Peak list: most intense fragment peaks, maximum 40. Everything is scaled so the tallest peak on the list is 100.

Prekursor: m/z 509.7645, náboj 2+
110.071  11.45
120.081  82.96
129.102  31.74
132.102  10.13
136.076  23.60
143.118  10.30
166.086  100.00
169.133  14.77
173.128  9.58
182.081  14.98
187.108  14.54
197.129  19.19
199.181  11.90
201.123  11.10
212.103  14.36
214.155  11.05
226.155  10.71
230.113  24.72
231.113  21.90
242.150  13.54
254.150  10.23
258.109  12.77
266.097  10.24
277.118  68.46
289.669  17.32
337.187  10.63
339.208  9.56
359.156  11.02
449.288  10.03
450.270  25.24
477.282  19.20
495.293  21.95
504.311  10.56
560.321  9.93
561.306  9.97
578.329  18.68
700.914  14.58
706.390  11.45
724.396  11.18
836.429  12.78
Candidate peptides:
1) QLGPVTQEF: very strong, 99%
Intensity explained: 63%
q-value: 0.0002
Neutral mass: 1017.514 Da
Order not fixed by the main ion series: Q1-L2, G3-V5, T6-Q7
Assignments: y1 +F 166.086 | b2 +QL 242.150 | b5 +GPV 495.293 | b7 +TQ 724.396 | y2-H2O 277.118 | b5-H2O 477.282 | b6-H2O 578.329 | b7-H2O 706.390 | b8-NH3 836.429 | a2 214.155 | internal PV-CO 169.133 | internal VT-CO 173.128 | internal PV 197.129 | internal VT 201.123 | internal TQ-H2O 212.103 | internal TQ 230.113 | internal GPV 254.150 | internal QE 258.109 | internal TQE 359.156 | imm. F 120.081

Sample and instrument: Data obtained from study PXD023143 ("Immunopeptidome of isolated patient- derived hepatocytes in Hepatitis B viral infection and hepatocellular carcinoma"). This sample is of Homo sapiens origin. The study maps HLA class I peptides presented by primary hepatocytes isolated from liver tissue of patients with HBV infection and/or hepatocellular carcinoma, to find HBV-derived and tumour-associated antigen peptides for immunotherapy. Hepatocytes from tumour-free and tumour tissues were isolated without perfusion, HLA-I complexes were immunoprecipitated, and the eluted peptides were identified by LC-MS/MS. Sample details: extract: HLA-I bound peptides (immunoprecipitation). Digestion: none; peptides measured without protease treatment. These are HCD spectra acquired on Orbitrap Fusion Lumos.